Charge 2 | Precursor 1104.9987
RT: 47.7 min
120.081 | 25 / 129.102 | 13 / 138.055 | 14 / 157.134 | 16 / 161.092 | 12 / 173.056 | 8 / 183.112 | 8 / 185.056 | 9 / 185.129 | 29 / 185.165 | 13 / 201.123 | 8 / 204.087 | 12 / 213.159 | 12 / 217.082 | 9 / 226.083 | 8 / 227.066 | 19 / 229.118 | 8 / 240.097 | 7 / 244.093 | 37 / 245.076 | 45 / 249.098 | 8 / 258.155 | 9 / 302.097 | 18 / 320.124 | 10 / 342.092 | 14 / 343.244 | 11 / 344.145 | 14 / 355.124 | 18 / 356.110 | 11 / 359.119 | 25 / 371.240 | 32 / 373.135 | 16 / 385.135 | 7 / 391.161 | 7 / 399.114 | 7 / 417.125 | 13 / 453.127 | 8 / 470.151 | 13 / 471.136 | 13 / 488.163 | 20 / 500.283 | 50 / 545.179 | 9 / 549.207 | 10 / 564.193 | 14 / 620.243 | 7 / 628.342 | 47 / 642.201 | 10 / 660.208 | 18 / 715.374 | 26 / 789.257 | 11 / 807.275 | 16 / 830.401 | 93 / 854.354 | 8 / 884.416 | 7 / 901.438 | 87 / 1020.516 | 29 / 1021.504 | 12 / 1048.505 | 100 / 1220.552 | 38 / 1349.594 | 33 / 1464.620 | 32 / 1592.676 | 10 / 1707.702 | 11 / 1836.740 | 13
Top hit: RTIEQSDAFGDEDQDEVLAA - 0.99
Chemical formula: C91H141N25O39
Theoretical neutral mass: 2207.9818 Da
Mass error: +0.5 ppm
Explained intensity: 80%
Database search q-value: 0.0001
Precursor neutral mass: 2207.983 Da
Fragment ions: [(1048.505, "b9+"), (830.401, "b7+"), (901.438, "b8+"), (500.283, "b4+"), (628.342, "b5+"), (245.076, "DE internal"), (1220.552, "b11+"), (244.093, "DQ internal"), (1349.594, "b12+"), (1464.620, "b13+"), (371.240, "b3+"), (1020.516, "a9+"), (185.129, "LA internal"), (715.374, "b6+"), (120.081, "imm. F"), (359.119, "DQD internal"), (488.163, "DEDQ internal"), (227.066, "DE-H2O internal"), (355.124, "EDQ-H2O internal"), (302.097, "GDE internal"), (373.135, "EDQ internal"), (157.134, "LA-CO internal"), (344.145, "DEV internal"), (185.165, "VL-CO internal"), (417.125, "GDED internal"), (1836.740, "b16+"), (161.092, "y2+"), (213.159, "VL internal"), (1707.702, "b15+"), (343.244, "a3+"), (320.124, "FGD internal"), (1592.676, "b14+"), (217.082, "DE-CO internal"), (258.155, "b2+"), (229.118, "EV internal"), (201.123, "EV-CO internal"), (173.056, "GD internal"), (854.354, "b15++"), (884.416, "b8-NH3+"), (391.161, "DAFG internal")]

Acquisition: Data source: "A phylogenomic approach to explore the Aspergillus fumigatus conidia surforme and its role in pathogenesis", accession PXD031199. Sample details: material: conidial surface peptides (trypsin shaving); medium: potato dextrose agar. Protease: trypsin. Source instrument: Q Exactive HF.